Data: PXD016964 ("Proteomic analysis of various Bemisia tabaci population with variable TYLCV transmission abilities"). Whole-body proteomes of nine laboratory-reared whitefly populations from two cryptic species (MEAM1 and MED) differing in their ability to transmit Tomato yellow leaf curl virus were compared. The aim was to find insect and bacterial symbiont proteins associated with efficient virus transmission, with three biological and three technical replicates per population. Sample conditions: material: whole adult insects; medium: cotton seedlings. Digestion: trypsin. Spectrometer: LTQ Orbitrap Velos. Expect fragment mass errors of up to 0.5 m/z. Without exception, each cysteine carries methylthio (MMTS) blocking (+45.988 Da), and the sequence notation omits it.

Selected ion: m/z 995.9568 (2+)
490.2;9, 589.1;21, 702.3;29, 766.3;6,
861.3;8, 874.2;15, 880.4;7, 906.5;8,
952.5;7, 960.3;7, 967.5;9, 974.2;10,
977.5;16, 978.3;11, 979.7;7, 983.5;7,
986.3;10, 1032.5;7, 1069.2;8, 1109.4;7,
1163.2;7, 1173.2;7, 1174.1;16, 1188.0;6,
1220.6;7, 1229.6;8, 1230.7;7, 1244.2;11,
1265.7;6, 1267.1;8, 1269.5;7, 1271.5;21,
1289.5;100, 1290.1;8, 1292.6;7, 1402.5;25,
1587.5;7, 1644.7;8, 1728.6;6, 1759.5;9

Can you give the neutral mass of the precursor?
It is 1989.899 Da, since (m/z − 1.00728) × 2 gives that value.

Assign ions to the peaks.
b4: 490.2
b5: 589.1
b6: 702.3
y8: 861.3
y16^2: 874.2
y9: 960.3
y12-18: 1271.5
y12: 1289.5
y13: 1402.5
b14: 1587.5
b15: 1644.7
b16: 1759.5

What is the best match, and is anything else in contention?
[Acetyl]-SNPCVIPTMVQDTLGDGR (0.99)

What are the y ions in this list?
y8, y9, y12, y13 and y16.

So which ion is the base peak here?
What appears at m/z 1289.5 is y12, namely the last 12 residues (PTMVQDTLGDGR), charge 1+.